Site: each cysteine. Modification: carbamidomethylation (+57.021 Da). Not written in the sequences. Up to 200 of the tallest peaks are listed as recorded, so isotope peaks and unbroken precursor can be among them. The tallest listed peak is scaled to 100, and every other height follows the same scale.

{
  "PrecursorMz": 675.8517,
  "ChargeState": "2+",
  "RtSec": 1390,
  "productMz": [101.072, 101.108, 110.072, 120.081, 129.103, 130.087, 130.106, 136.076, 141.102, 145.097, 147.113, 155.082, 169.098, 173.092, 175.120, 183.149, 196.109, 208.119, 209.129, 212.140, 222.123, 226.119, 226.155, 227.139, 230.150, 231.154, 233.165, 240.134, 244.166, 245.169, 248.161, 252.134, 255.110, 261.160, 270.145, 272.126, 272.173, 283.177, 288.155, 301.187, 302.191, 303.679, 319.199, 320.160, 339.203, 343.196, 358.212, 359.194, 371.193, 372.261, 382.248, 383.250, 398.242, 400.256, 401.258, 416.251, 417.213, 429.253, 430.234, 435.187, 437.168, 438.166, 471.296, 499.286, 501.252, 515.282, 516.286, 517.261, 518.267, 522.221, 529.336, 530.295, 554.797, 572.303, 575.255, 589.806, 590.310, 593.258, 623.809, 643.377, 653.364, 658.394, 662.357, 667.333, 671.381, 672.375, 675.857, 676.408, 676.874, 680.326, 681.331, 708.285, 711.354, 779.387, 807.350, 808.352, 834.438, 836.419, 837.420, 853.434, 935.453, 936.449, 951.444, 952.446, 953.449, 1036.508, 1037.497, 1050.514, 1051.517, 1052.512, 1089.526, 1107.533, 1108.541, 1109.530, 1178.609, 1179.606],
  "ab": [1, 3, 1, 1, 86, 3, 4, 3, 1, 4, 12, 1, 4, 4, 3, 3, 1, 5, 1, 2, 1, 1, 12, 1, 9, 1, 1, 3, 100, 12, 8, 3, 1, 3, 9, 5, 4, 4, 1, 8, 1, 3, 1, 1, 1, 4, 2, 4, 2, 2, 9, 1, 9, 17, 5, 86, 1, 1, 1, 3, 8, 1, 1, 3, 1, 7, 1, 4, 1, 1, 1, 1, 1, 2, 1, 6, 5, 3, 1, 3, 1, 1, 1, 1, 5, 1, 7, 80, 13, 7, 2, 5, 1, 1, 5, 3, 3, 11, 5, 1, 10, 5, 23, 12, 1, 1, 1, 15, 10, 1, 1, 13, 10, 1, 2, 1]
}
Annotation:
m/z 101.108: immonium K
m/z 129.103: y(1)-H2O
m/z 130.087: y(1)-NH3
m/z 130.106: y(1)-H2O iso1
m/z 136.076: immonium Y
m/z 145.097: a(2)
m/z 147.113: y(1)
m/z 155.082: b(2)-H2O
m/z 173.092: b(2)
m/z 212.140: internal-TK-H2O
m/z 226.155: y(2)-H2O
m/z 227.139: y(2)-NH3
m/z 230.150: internal-TK
m/z 231.154: internal-TK iso1
m/z 244.166: y(2)
m/z 245.169: y(2) iso1
m/z 272.126: internal-VDG
m/z 283.177: b(3)-H2O
m/z 301.187: b(3)
m/z 302.191: b(3) iso1
m/z 320.160: internal-GVY
m/z 343.196: internal-KVD
m/z 359.194: y(3)
m/z 371.193: internal-VDGV
m/z 372.261: a(4)
m/z 382.248: b(4)-H2O
m/z 383.250: b(4)-H2O iso1
m/z 400.256: b(4)
m/z 401.258: b(4) iso1
m/z 430.234: y(4)
m/z 435.187: internal-DGVY
m/z 437.168: internal-YSAD
m/z 515.282: b(5)
m/z 516.286: b(5) iso1
m/z 517.261: y(5)
m/z 518.267: y(5) iso1
m/z 572.303: b(6)
m/z 589.806: y(11)²⁺
m/z 590.310: y(11)²⁺ iso1
m/z 643.377: a(7)
m/z 653.364: b(7)-H2O
m/z 667.333: parent-NH3²⁺
m/z 671.381: b(7)
m/z 680.326: y(6)
m/z 681.331: y(6) iso1
m/z 779.387: y(7)
m/z 834.438: b(8)
m/z 836.419: y(8)
m/z 837.420: y(8) iso1
m/z 951.444: y(9)
m/z 952.446: y(9) iso1
m/z 953.449: y(9) iso2
m/z 1050.514: y(10)
m/z 1051.517: y(10) iso1
m/z 1052.512: y(10) iso2
m/z 1089.526: b(11)-H2O
m/z 1107.533: b(11)
m/z 1108.541: b(11) iso1
m/z 1178.609: y(11)
m/z 1179.606: y(11) iso1
Potential peptides:
1. ATKVDGVYSADPK (0.99)
PTMs: none
Formula: C59H95N15O21
Explained intensity: 61%
Residues whose order the peaks leave open: A1-T2

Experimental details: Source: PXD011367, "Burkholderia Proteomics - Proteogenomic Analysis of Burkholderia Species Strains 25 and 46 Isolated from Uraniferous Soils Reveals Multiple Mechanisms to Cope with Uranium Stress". Sampled organism(s): Burkholderia sp. H5.7(2011). Sample details: strain: SRS-46; genome: SAMN08567954; material: cells; treatment: uranyl nitrate; dose: 1000 µM uranium; time: 1 day; medium: 4 M medium with 0.04% yeast extract. Protein digestion was performed with trypsin. Mass spectrometer used: Q Exactive.